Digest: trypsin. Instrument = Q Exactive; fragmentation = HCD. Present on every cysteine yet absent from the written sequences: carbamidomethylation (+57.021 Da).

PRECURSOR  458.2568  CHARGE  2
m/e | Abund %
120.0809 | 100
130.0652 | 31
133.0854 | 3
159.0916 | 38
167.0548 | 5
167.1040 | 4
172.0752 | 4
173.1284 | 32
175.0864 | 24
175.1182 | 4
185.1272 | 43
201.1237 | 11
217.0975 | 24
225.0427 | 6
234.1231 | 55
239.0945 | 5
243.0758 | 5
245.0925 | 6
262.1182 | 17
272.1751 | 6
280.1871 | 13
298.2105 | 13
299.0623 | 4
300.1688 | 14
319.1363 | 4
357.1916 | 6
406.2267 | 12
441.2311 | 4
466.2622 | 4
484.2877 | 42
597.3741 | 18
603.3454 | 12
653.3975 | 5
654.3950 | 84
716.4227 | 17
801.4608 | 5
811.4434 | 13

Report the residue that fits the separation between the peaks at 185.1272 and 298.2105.
The spacing of 113.0833 matches leucine or isoleucine (L/I), whose residue mass is 113.0841.

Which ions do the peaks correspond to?
120.0809 immonium F, 159.0916 immonium W, 185.1272 y1+, 234.1231 a2+, 245.0925 b2-NH3+, 262.1182 b2+, 272.1751 int. IW-CO, 298.2105 y2+, 300.1688 int. IW, 319.1363 b3+, 357.1916 int. GIW, 484.2877 y3+, 597.3741 y4+, 654.3950 y5+, 801.4608 y6+

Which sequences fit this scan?
NFGIWLR[Label:13C(6)15N(4)] [99%]

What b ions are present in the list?
b2 and b3.

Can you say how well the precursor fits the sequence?
Compared with the calculated m/z (458.2574), the error amounts to -1.2 ppm.